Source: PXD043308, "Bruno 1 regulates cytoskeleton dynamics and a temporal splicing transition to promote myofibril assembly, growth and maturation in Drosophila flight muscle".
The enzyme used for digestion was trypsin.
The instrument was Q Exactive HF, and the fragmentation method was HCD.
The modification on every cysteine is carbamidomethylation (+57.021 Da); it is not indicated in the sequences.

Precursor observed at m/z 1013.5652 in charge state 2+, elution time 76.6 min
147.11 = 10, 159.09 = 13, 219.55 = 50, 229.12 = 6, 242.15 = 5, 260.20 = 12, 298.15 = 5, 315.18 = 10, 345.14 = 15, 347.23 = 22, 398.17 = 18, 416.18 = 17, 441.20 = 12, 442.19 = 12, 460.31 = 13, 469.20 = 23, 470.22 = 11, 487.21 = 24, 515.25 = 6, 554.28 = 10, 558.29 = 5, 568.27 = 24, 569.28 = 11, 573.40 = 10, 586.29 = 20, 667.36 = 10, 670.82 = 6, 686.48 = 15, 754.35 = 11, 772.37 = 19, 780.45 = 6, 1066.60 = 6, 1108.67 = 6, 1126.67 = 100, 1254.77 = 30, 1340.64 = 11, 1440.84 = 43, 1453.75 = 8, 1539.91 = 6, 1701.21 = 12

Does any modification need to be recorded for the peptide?
No modifications to list.

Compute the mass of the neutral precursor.
2025.116 Da. Working: subtract the proton mass 1.00728 from the m/z, then multiply by 2.

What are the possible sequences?
ATGDAAVWKPEVDILLSLK
Chance of being right: 0.99

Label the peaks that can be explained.
147.11 y1, 260.20 y2, 347.23 y3, 460.31 y4, 573.40 y5, 686.48 y6, 1126.67 y10, 1254.77 y11, 1440.84 y12, 1539.91 y13, 345.14 b4, 416.18 b5, 487.21 b6, 586.29 b7, 772.37 b8, 1340.64 b13, 670.82 b13(2+), 1453.75 b14, 1108.67 y10-H2O, 398.17 b5-H2O, 469.20 b6-H2O, 568.27 b7-H2O, 754.35 b8-H2O, 229.12 internal-EV, 242.15 internal-AAV, 315.18 internal-WK, 441.20 internal-PEVD, 554.28 internal-PEVDI, 667.36 internal-PEVDIL, 159.09 imm W